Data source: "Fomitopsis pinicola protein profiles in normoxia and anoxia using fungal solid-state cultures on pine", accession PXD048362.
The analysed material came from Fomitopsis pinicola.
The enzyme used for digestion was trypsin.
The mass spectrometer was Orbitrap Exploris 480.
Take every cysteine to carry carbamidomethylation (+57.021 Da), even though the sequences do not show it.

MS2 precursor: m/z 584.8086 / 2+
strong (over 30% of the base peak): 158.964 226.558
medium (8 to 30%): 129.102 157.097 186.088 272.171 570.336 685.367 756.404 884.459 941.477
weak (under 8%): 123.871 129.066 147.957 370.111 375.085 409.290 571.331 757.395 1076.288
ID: VGAGQADGIQPR (99%)
Formula: C48H81N17O17; Calculated mass: 1167.5996 Da; Mass error: +2.6 ppm; Explained intensity: 42%; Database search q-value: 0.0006; From protein: FAD-binding domain-containing protein (FOMPIDRAFT_1117269, S8FXH8); Neutral mass: 1167.603 Da; Residues whose order the peaks leave open: V1-G2, G8-Q10, P11-R12
Labelled peaks: y2 at 272.171; y5 at 570.336; y6 at 685.367; y7 at 756.404; y8 at 884.459; y9 at 941.477; b2 at 157.097; a2 at 129.102; internal-GAG at 186.088